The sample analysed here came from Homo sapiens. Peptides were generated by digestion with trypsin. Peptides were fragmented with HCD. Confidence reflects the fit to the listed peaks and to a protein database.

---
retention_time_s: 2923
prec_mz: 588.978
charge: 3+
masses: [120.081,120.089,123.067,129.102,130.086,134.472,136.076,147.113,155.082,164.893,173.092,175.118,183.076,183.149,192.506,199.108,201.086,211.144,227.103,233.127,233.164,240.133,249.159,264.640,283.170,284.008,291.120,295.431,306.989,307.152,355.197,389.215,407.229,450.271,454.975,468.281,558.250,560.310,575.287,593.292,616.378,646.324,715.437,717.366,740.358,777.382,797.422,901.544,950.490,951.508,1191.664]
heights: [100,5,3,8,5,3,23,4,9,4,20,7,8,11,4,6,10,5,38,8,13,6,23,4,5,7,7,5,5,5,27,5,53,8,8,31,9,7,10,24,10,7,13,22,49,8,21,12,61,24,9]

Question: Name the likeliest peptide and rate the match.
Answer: EAFPEKIPLFGEPYK (prob. 0.99)

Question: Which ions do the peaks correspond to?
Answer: 147.113 y1 +K | 407.229 y3 +PY | 593.292 y5 +GE | 740.358 y6 +F | 950.490 y8 +PL | 1191.664 y10 +KI | 201.086 b2 +EA | 129.102 y1-H2O | 130.086 y1-NH3 | 389.215 y3-H2O | 575.287 y5-H2O | 183.076 b2-H2O | 797.422 b7-H2O | 173.092 a2 | 183.149 internal-IP-CO | 199.108 internal-PE-CO | 211.144 internal-IP | 227.103 internal-PE | 355.197 internal-PEK | 468.281 internal-PEKI | 120.081 imm F | 136.076 imm Y

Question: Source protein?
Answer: AF4/FMR2 family member 1 (AFF1, P51825), residues 32 to 46.

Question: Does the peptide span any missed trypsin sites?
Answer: 1 missed, following K6.

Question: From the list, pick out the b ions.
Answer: b2.

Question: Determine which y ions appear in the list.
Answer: y1, y3, y5, y6, y8 and y10.